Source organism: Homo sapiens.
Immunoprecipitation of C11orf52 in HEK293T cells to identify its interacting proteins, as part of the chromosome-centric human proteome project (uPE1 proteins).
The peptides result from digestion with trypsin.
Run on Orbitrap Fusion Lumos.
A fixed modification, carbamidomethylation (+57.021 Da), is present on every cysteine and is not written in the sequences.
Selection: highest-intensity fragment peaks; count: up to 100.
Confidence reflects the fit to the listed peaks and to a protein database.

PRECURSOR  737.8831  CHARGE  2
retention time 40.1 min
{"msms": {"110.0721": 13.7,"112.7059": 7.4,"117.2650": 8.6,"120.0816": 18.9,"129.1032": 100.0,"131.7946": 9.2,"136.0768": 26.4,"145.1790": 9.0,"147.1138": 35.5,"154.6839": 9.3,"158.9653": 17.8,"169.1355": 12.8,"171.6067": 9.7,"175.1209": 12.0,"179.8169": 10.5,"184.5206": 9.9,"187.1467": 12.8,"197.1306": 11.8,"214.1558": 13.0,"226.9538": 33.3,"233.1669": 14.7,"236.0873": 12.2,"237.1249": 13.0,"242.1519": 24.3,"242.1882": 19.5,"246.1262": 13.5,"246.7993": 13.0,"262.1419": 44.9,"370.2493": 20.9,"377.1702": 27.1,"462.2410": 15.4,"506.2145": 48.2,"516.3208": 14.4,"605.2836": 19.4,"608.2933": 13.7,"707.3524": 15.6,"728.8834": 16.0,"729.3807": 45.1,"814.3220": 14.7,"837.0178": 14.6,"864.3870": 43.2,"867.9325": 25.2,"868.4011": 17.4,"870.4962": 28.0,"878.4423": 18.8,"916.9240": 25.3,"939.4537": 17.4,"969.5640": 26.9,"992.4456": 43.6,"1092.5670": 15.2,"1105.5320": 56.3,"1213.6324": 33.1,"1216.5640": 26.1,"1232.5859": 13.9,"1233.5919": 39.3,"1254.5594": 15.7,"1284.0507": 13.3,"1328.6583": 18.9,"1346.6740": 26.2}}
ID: KLQIQCVVEDDK, very strong
Mods: only the fixed ones | Chemical formula: C62H107N17O22S | Error: +1.3 ppm | Cleavages seen: 10 of 11 | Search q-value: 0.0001 | Observed mass: 1473.752 Da | Order not fixed by the main ion series: C6-V7
Ion assignments: 129.1032: y1-H2O, 1105.5320: y9, 506.2145: y4, 729.3807: precursor-NH3^2+, 262.1419: y2, 992.4456: y8, 864.3870: y7, 1233.5919: y10, 147.1138: y1, 1213.6324: b10, 870.4962: b7, 377.1702: y3, 969.5640: b8, 1346.6740: y11, 1216.5640: y10-NH3, 242.1519: internal LQ, 370.2493: b3, 242.1882: b2, 605.2836: y5, 1328.6583: b11, 728.8834: precursor-H2O^2+, 608.2933: y10-H2O^2+, 214.1558: internal LQ-CO